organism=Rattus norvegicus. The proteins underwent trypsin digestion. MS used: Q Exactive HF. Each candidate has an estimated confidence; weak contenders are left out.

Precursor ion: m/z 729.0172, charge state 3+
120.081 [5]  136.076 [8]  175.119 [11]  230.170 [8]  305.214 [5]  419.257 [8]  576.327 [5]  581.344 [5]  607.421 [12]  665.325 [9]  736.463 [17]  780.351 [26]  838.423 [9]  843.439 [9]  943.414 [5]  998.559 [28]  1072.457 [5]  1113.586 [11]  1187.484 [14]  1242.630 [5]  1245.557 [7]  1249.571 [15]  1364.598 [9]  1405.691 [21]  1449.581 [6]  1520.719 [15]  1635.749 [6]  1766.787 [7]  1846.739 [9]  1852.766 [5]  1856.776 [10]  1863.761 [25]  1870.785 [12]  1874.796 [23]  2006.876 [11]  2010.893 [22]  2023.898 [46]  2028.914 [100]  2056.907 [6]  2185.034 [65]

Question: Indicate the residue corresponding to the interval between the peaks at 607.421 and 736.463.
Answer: Gap of 129.042 observed, consistent with residue mass 129.043 for glutamate (E).

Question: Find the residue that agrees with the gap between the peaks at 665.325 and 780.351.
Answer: Subtraction gives 115.026, which matches the residue mass of aspartate (D) (115.027).

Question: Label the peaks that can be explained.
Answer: y1 175.12, y2 607.42, y3 736.46, y5 998.56, y6 1113.59, y7 1242.63, y8 1405.69, y9 1520.72, y10 1635.75, y11 1766.79, b1 419.26, b3 665.33, b4 780.35, b5 943.41, b6 1072.46, b7 1187.48, b9 1449.58, parent 2185.03, immonium F 120.08, immonium Y 136.08, whole tag 305.21

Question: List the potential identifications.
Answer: [+304.2071]-NMDDYEDFDEK[+304.2071]R, 0.99

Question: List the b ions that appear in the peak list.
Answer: b1, b3, b4, b5, b6, b7 and b9.

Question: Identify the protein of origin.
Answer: LMBR1 domain containing 2 (Lmbrd2, D3ZUP8), residues 286 to 297.